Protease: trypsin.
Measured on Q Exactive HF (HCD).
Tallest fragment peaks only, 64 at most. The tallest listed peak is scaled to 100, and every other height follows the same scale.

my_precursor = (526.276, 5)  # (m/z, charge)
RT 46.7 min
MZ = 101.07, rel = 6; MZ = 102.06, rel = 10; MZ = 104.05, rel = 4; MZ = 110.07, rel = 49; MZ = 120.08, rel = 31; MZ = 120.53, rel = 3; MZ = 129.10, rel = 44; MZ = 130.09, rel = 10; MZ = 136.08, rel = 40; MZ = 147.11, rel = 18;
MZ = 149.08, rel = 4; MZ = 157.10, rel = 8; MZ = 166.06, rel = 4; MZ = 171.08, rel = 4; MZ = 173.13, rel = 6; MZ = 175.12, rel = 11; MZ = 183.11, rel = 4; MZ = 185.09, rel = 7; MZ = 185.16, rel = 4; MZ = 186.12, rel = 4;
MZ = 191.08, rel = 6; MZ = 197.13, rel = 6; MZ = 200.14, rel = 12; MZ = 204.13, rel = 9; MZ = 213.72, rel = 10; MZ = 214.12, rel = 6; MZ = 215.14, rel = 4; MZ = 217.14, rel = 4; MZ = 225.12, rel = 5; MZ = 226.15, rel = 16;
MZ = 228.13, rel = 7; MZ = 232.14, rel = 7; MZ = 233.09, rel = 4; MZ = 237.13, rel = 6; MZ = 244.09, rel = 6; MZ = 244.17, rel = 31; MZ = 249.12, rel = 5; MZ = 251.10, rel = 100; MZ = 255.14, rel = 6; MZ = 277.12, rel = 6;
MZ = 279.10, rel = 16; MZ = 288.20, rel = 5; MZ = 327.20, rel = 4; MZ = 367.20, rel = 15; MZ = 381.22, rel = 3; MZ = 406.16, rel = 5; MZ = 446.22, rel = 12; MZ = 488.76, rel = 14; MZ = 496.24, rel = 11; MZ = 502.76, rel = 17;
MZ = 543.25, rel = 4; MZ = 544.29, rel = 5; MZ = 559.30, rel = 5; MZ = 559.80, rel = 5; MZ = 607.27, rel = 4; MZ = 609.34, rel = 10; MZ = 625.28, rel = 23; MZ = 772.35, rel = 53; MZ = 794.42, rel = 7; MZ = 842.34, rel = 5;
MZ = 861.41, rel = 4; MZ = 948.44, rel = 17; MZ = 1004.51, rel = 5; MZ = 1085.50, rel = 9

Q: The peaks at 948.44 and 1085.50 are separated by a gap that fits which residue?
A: Spacing 137.06 -> histidine (H), residue mass 137.06.

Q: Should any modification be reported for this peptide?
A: Modifications to report: none.

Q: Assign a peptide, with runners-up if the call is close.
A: KPSPATHDGIIVNIVHSTSEYHPK (99%)

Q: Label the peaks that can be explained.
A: y1 = 147.11 | y2 = 244.17 | y3 = 381.22 | y4 = 544.29 | y7 = 861.41 | y8 = 948.44 | y9 = 1085.50 | y9^2 = 543.25 | b2 = 226.15 | b3^2 = 157.10 | b9^2 = 446.22 | b10 = 1004.51 | b10^2 = 502.76 | b11^2 = 559.30 | y1-H2O = 129.10 | y1-NH3 = 130.09 | int. IVN = 327.20 | imm. E = 102.06 | imm. H = 110.07 | imm. Y = 136.08 | b11^2+i = 559.80
Probable second peptide in the scan: DYFEEYGK, 2+, precursor 525.72. Ions: y2 = 204.13 | b2 = 279.10 | y3 = 367.20 | y4 = 496.24 | y5 = 625.28 | y6 = 772.35